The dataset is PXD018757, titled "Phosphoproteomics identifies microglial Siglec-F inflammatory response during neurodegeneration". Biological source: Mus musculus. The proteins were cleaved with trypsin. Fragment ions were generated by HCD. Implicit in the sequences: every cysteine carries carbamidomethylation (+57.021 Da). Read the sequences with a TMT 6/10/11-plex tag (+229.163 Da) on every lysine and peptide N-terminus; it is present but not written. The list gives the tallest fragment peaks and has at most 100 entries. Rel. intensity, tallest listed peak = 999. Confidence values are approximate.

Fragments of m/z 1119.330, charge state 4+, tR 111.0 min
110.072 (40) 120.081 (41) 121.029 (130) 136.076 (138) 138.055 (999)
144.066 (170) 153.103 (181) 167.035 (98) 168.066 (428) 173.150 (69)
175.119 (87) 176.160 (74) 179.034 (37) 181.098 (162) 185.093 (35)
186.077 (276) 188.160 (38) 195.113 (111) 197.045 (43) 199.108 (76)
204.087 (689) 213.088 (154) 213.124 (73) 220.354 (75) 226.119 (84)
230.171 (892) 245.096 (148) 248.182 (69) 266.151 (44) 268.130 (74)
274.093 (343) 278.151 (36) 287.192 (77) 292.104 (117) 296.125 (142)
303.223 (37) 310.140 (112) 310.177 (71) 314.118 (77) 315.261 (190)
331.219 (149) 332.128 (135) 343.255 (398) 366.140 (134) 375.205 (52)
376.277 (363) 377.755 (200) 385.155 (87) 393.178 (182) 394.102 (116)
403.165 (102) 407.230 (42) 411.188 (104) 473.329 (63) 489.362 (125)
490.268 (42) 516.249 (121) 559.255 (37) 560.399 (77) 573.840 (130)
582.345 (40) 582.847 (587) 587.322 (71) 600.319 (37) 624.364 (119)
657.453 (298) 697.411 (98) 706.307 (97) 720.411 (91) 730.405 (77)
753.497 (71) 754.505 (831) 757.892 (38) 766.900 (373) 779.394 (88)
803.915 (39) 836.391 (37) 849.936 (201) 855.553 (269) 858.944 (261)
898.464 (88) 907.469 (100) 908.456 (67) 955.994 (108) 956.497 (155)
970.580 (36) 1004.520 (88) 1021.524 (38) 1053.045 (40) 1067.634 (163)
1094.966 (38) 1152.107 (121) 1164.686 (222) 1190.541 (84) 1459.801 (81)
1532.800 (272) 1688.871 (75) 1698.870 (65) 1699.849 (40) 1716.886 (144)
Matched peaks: y1 (376.277), y2 (489.362), y3 (560.399), y4 (657.453), y5 (754.505), y5^2 (377.755), y6 (855.553), y7 (970.580), y8 (1067.634), y9 (1164.686), y9^2 (582.847), y12^2 (779.394), b1 (343.255), b4 (697.411), b12 (1532.800), b12^2 (766.900), b14 (1716.886), b14^2 (858.944), b15^2 (907.469), b16^2 (955.994), b17^2 (1004.520), b18^2 (1053.045), b20^2 (1152.107), y9-H2O^2 (573.840), y10-H3PO4^2 (624.364), y12-H3PO4 (1459.801), y12-H3PO4^2 (730.405), b12-H2O^2 (757.892), b14-H2O (1698.870), b14-NH3 (1699.849), b14-H2O^2 (849.936), b15-H2O^2 (898.464), a1 (315.261), PT-H2O internal (181.098), PS internal (185.093), PP internal (195.113), PT internal (199.108), DP internal (213.088), PQ internal (226.119), PM(+15.99) internal (245.096), PPA internal (266.151), PPD internal (310.140), PM(+15.99)S-H2O internal (314.118), PM(+15.99)S internal (332.128), PDT(+79.97) internal (394.102), PM(+15.99)SA internal (403.165), PSPE internal (411.188), PPPPT internal (490.268), PM(+15.99)SAL internal (516.249), PPPPPT internal (587.322), whole tag (230.171), b16^2+i (956.497)
Sequence: IPQEPRPSPEGDPSPPPPPTPM(+15.99)SALVPDT(+79.97)PPDTPPALK 98%
Mods: oxidation on M22 and phosphorylation on T29
Bond coverage: 19 of 37
Source protein: MAP7 domain-containing protein 1 (Map7d1, A2AJI0)
Observed mass: 4473.291 Da
Residues the ladder does not order: P2-E4, P5-D12, P13-S14, P19-T20, P21-V26, P27-T29